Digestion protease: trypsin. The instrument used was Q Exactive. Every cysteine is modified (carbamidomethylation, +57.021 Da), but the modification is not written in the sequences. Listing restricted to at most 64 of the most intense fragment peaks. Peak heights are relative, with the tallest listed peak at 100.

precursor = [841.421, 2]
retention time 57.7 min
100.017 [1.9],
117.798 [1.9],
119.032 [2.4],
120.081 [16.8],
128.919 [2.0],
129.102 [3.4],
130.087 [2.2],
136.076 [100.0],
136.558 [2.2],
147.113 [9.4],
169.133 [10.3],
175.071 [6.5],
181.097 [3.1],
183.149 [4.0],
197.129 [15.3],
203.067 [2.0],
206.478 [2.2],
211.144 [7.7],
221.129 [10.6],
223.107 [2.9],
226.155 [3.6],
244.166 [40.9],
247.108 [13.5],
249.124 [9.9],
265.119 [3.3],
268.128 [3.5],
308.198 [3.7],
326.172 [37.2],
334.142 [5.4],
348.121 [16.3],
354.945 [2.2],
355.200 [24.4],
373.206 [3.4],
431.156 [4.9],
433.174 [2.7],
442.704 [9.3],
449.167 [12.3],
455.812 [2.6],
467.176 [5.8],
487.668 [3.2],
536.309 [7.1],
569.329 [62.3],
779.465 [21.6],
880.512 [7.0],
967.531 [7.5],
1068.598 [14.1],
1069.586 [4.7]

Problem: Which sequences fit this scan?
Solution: DSYTFTSTPLPVEPK (confidence 99%)

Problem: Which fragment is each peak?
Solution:
120.08: Imm-F
129.10: y1-H2O
130.09: y1-NH3
136.08: Imm-Y
147.11: y1
169.13: int PV-CO
175.07: a2
183.15: int PL-CO
197.13: int PV
203.07: b2
211.14: int PL
221.13: int TF-CO
226.16: y2-H2O
244.17: y2
247.11: int YT-H2O
249.12: int TF
265.12: int YT
308.20: int PLP
326.17: int PVE
348.12: b3-H2O
355.20: y3-H2O
373.21: y3
449.17: b4-H2O
467.18: b4
536.31: int PLPVE
569.33: y5
779.47: y7
880.51: y8
967.53: y9
1068.60: y10